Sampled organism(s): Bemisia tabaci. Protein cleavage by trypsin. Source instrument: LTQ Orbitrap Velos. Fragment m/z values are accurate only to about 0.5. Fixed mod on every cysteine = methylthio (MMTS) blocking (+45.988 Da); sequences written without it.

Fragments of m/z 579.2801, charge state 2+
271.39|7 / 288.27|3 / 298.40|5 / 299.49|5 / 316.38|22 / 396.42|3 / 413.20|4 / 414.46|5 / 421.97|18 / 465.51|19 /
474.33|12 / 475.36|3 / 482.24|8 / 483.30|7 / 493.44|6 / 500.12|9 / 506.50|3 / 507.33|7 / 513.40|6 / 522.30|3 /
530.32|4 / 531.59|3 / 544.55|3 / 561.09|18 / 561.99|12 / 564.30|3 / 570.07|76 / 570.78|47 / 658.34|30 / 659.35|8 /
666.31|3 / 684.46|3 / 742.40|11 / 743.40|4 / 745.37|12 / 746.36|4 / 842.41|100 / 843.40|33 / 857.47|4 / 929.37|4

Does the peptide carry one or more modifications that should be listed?
No.

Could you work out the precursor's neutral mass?
1156.546 Da, which is the difference m/z − 1.00728 multiplied by 2.

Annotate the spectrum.
a4+	288.27
b4+	316.38
b5+	413.20
y8++	421.97
y9++	465.51
y4+	474.33
y4+ M+1	475.36
b6-H2O+	482.24
b6+	500.12
y10++	522.30
y5+	561.09
prec-H2O++	570.07
y6+	658.34
y6+ M+1	659.35
b8-H2O+	666.31
b8+	684.46
y7+	745.37
y7+ M+1	746.36
y8+	842.41
y8+ M+1	843.40
y9+	929.37

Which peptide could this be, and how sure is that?
GGNSPSPSPTTR (prob. 99%)

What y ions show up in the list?
y4, y5, y6, y7, y8, y9 and y10.

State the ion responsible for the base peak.
Ion y8+ is the peak at m/z 842.41: the last 8 residues (PSPSPTTR), charge 1+.

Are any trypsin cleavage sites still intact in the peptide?
None were missed.